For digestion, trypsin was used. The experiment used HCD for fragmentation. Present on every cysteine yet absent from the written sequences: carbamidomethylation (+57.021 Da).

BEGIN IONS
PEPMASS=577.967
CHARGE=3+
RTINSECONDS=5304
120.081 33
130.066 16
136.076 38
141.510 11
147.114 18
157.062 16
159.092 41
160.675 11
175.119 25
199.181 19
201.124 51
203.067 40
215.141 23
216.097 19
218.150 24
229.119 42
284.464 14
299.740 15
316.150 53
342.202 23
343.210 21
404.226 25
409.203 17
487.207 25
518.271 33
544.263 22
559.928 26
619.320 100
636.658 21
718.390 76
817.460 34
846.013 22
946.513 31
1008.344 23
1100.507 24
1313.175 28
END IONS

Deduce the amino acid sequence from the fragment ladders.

The precursor ion at m/z 577.967 carries charge 3+, so its neutral mass is 1730.879 Da.

Beginning at water plus a proton (19.018), read the y ions from the C-terminus:
y1 147.114: +128.096 = K
y2 218.150: +71.036 = A
y3 404.226: +186.076 = W
y4 518.271: +114.045 = N
y5 619.320: +101.049 = T
y6 718.390: +99.070 = V
y7 817.460: +99.070 = V
y8 946.513: +129.053 = E
The whole peptide (MH+) lies 785.37 above the last y ion, matching a gap that this step does not resolve

Reading the b ions from the N-terminus, with a proton (1.007) as the start:
b2 203.067: +202.060 = tentatively A + M, or D + S, order unknown
b3 316.150: +113.083 = L/I
b5 544.263: +228.113 = tentatively D + L/I, or E + V, or M + P, order unknown

Between the cleavages of b 544.263 and y 946.513, by the precursor mass: 242.12 = tentatively E + L/I, or N + Q, order unknown

So far the sequence reads [gap 202.060]L[gap 228.113][gap 242.12]EVVTNWAK, with masses in place of the unread parts. Read L as L or I.

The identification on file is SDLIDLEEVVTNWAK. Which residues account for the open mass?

Gap 202.060 -> SD (202.059)
Gap 228.113 -> ID (228.111)
Gap 242.12 -> LE (242.127)
Peptide mass: 1730.873 Da (calculated).

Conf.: 99%
Peaks accounted for: 147.114 -> y1 +K; 218.150 -> y2 +A; 404.226 -> y3 +W; 518.271 -> y4 +N; 619.320 -> y5 +T; 718.390 -> y6 +V; 817.460 -> y7 +V; 946.513 -> y8 +E; 203.067 -> b2 +SD; 316.150 -> b3 +L; 544.263 -> b5 +ID; 201.124 -> y2-NH3; 216.097 -> TN internal; 229.119 -> DL internal; 342.202 -> DLI internal; 487.207 -> DLEE internal; 159.092 -> imm W